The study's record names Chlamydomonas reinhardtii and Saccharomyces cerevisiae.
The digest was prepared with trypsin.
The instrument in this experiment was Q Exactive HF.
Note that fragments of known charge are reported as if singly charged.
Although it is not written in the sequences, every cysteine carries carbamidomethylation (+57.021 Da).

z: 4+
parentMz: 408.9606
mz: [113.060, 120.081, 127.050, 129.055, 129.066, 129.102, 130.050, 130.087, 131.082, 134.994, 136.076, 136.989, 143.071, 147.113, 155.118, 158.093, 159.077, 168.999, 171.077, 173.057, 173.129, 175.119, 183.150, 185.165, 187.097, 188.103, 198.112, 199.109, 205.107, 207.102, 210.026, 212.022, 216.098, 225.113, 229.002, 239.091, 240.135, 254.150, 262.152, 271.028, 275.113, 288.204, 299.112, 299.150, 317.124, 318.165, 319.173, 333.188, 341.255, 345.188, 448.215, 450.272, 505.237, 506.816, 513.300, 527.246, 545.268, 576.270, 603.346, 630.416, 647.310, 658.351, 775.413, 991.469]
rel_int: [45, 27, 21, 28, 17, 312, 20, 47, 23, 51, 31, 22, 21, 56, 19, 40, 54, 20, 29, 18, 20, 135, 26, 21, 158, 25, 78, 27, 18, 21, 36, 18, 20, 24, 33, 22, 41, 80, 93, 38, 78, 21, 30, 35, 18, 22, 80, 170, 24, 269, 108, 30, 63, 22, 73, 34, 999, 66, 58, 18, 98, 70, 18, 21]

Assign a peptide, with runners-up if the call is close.
#1 KLVGDESEKAAGDASR (0.99)

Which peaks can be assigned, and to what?
175.119 is y1; 262.152 is y2; 333.188 is y3; 448.215 is y4; 505.237 is y5; 576.270 is y6; 647.310 is y7; 775.413 is y8; 991.469 is y10; 341.255 is b3; 513.300 is b5; 158.093 is y1-NH3; 216.098 is y4-NH3++